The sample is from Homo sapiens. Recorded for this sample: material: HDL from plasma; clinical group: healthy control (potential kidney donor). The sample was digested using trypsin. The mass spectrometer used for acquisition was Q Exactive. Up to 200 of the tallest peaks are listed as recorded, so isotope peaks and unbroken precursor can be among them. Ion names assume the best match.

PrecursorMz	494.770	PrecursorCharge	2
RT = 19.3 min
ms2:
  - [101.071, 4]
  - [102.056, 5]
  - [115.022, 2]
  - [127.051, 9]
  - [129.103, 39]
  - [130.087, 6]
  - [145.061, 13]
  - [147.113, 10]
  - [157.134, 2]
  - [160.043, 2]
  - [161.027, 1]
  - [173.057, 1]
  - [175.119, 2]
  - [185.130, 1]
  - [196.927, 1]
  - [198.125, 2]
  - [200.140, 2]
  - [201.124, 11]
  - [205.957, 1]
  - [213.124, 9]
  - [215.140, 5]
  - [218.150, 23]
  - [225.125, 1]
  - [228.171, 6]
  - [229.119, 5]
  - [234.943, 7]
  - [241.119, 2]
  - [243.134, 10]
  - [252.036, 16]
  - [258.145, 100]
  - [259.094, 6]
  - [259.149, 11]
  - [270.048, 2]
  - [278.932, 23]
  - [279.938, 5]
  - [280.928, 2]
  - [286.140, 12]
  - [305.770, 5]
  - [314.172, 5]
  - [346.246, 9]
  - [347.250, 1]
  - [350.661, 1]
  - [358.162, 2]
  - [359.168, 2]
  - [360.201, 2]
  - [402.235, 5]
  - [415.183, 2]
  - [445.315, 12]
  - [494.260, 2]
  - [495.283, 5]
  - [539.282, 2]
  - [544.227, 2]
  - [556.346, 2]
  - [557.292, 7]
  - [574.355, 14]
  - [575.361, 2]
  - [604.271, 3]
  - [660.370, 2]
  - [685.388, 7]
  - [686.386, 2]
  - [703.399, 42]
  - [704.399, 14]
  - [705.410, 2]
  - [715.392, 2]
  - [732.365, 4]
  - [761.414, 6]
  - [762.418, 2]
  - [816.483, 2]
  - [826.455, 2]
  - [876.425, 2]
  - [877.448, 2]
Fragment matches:
| m/z | ion |
|---|---|
| 102.056 | Imm-E |
| 129.103 | y1-H2O |
| 130.087 | y1-NH3 |
| 145.061 | a1 |
| 147.113 | y1 |
| 173.057 | b1 |
| 200.140 | y2-H2O |
| 201.124 | y2-NH3 |
| 215.140 | int(LE-CO) |
| 218.150 | y2 |
| 225.125 | int(LE-H2O) |
| 228.171 | int(VK) |
| 229.119 | int(EV) |
| 243.134 | int(LE) |
| 258.145 | a2 |
| 259.094 | int(EE) |
| 259.149 | a2 isotope |
| 286.140 | b2 |
| 346.246 | y3 |
| 347.250 | y3 isotope |
| 358.162 | int(EEV) |
| 415.183 | b3 |
| 445.315 | y4 |
| 544.227 | b4 |
| 556.346 | y5-H2O |
| 574.355 | y5 |
| 575.361 | y5 isotope |
| 685.388 | y6-H2O |
| 686.386 | y6-H2O isotope |
| 703.399 | y6 |
| 704.399 | y6 isotope |
| 816.483 | y7 |
Possible peptides: {"[+57.0215]-DLEEVKAK": "70%", "D[+57.0215]LEEVKAK": "15%"}
Too few site-determining ions to place the modification firmly.
Protein match: Apolipoprotein A-I (APOA1, P02647)
Protein positions: 113-120
Neutral mass: 987.525 Da